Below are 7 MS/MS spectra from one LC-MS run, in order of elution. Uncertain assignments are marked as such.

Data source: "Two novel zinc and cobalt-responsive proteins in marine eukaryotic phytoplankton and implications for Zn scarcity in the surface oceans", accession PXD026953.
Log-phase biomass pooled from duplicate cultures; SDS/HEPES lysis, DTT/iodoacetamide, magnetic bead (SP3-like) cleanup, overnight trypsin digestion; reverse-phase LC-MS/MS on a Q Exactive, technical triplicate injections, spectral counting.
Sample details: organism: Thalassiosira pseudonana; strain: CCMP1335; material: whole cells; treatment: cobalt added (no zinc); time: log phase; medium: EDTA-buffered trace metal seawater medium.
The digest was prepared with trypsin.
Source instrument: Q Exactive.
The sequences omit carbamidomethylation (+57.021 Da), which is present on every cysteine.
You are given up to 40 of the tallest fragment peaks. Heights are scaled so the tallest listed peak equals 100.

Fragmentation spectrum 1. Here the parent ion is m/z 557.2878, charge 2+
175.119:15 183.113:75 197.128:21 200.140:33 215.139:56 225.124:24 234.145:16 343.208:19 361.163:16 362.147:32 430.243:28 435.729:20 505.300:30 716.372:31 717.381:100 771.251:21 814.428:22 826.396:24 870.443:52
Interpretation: ELGPGTQSPAR selected as M+1
Confidence: 99%
Measured neutral mass: 1112.561 Da (M+1 peak)
Peak labels:
175.119 15 y(1)
183.113 75 unknown
197.128 21 unknown
200.140 33 unknown
215.139 56 a(2)
225.124 24 b(2)-H2O
234.145 16 unknown
343.208 19 y(3)
361.163 16 unknown
362.147 32 unknown
430.243 28 y(4)
435.729 20 y(9)++
505.300 30 unknown
716.372 31 y(7)
717.381 100 y(7) 13C
771.251 21 unknown
814.428 22 unknown
826.396 24 unknown
870.443 52 y(9)

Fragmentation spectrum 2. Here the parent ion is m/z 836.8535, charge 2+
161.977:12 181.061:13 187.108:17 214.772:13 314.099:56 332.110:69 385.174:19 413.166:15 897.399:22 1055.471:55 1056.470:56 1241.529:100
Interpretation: ESDVGESAEYQNSEK selected as M+1
Confidence: 90%
Measured neutral mass: 1671.692 Da (M+1 peak)
Peak labels:
161.977 12 unknown
181.061 13 unknown
187.108 17 unknown
214.772 13 unknown
314.099 56 b(3)-H2O
332.110 69 b(3)
385.174 19 unknown
413.166 15 b(4)-H2O
897.399 22 y(7)
1055.471 55 y(9)
1056.470 56 y(9) 13C
1241.529 100 y(11)

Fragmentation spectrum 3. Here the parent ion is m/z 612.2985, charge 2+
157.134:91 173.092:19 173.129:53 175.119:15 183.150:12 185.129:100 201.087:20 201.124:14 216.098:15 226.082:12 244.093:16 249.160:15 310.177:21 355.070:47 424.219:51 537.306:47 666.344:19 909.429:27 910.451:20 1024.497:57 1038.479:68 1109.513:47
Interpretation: IAEENELNYK selected as M+1
Confidence: 99%
Measured neutral mass: 1222.582 Da (M+1 peak)
Peak labels:
157.134 91 a(2)
173.092 19 int. AE-CO
173.129 53 unknown
175.119 15 unknown
183.150 12 unknown
185.129 100 b(2)
201.087 20 int. AE
201.124 14 unknown
216.098 15 int. EN-CO
226.082 12 int. EN-H2O
244.093 16 int. EN
249.160 15 unknown
310.177 21 y(2)
355.070 47 unknown
424.219 51 y(3)
537.306 47 y(4)
666.344 19 y(5)
909.429 27 y(7)
910.451 20 unknown
1024.497 57 unknown
1038.479 68 y(8)
1109.513 47 y(9)

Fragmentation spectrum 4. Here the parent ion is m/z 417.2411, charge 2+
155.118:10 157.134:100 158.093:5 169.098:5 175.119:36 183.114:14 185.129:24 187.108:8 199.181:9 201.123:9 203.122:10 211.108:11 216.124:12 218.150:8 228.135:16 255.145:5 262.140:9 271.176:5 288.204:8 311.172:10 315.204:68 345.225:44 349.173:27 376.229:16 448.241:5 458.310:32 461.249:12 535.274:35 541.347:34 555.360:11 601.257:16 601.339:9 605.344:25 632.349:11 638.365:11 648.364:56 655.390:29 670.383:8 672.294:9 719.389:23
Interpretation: LNM(ox)LGIR selected as M+1
Confidence: 99%
Measured neutral mass: 832.468 Da (M+1 peak)
Peak labels:
155.118 10 unknown
157.134 100 unknown
158.093 5 y(1)-NH3
169.098 5 unknown
175.119 36 y(1)
183.114 14 unknown
185.129 24 unknown
187.108 8 unknown
199.181 9 unknown
201.123 9 unknown
203.122 10 unknown
211.108 11 b(2)-NH3
216.124 12 unknown
218.150 8 unknown
228.135 16 b(2)
255.145 5 unknown
262.140 9 unknown
271.176 5 y(2)-NH3
288.204 8 y(2)
311.172 10 b(3)-CH4SO
315.204 68 unknown
345.225 44 y(3)
349.173 27 unknown
376.229 16 unknown
448.241 5 unknown
458.310 32 y(4)
461.249 12 unknown
535.274 35 unknown
541.347 34 y(5)-CH4SO
555.360 11 unknown
601.257 16 unknown
601.339 9 unknown
605.344 25 y(5)
632.349 11 unknown
638.365 11 unknown
648.364 56 unknown
655.390 29 y(6)-CH4SO
670.383 8 unknown
672.294 9 unknown
719.389 23 y(6)

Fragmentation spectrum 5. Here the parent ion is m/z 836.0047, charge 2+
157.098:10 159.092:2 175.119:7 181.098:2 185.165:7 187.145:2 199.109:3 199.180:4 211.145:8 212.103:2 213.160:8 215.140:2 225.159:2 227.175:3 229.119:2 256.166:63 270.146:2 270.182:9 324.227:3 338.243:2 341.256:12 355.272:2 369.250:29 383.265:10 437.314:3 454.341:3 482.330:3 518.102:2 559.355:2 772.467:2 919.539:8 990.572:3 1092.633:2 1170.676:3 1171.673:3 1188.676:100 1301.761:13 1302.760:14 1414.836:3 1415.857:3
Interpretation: GVVILPTAFVNTVALR selected as M+1
Confidence: 99%
Measured neutral mass: 1669.995 Da (M+1 peak)
Peak labels:
157.098 10 b(2)
159.092 2 unknown
175.119 7 y(1)
181.098 2 int. PT-H2O
185.165 7 int. VI-CO
187.145 2 unknown
199.109 3 int. PT
199.180 4 int. IL-CO
211.145 8 int. LP
212.103 2 unknown
213.160 8 int. VI
215.140 2 unknown
225.159 2 unknown
227.175 3 int. IL
229.119 2 unknown
256.166 63 b(3)
270.146 2 int. PTA
270.182 9 unknown
324.227 3 int. ILP
338.243 2 unknown
341.256 12 a(4)
355.272 2 unknown
369.250 29 b(4)
383.265 10 unknown
437.314 3 unknown
454.341 3 a(5)
482.330 3 b(5)
518.102 2 unknown
559.355 2 y(5)
772.467 2 y(7)
919.539 8 y(8)
990.572 3 y(9)
1092.633 2 unknown
1170.676 3 y(11)-H2O
1171.673 3 y(11)-H2O 13C
1188.676 100 y(11)
1301.761 13 y(12)
1302.760 14 y(12) 13C
1414.836 3 y(13)
1415.857 3 unknown

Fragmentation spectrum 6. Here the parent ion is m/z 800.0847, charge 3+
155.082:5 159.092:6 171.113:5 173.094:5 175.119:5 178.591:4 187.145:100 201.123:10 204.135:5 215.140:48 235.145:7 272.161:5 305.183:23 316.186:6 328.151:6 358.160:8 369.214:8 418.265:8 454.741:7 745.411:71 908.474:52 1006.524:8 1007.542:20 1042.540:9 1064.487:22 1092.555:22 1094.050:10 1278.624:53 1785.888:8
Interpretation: TLTAVQDAVLEDIVYPTEITGK with a sodium ion in place of a proton (+21.982 Da) (unlocalised)
Confidence: 40%
Measured neutral mass: 2397.232 Da
Peak labels:
155.082 5 int. TA-H2O
159.092 6 unknown
171.113 5 int. AV
173.094 5 int. TA
175.119 5 unknown
178.591 4 unknown
187.145 100 a(2)
201.123 10 y(4)-NH3++
204.135 5 y(2)
215.140 48 b(2)
235.145 7 unknown
272.161 5 int. TAV
305.183 23 y(3)
316.186 6 b(3)
328.151 6 int. PTE
358.160 8 int. LED
369.214 8 b(4)-H2O
418.265 8 y(4)
454.741 7 y(8)++
745.411 71 y(7)
908.474 52 y(8)
1006.524 8 y(18)++
1007.542 20 y(9)
1042.540 9 unknown
1064.487 22 unknown
1092.555 22 y(20)++
1094.050 10 unknown
1278.624 53 b(12)
1785.888 8 unknown

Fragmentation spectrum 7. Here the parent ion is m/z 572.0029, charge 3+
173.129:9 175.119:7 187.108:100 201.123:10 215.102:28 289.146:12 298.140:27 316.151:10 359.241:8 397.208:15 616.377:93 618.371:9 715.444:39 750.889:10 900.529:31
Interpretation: DVTVLSVVNAVGSLIAR selected as M+1
Confidence: 90%
Measured neutral mass: 1712.987 Da (M+1 peak)
Peak labels:
173.129 9 int. VT-CO
175.119 7 y(1)
187.108 100 a(2)
201.123 10 int. VT
215.102 28 b(2)
289.146 12 unknown
298.140 27 b(3)-H2O
316.151 10 b(3)
359.241 8 y(3)
397.208 15 b(4)-H2O
616.377 93 y(6)
618.371 9 unknown
715.444 39 y(7)
750.889 10 unknown
900.529 31 y(9)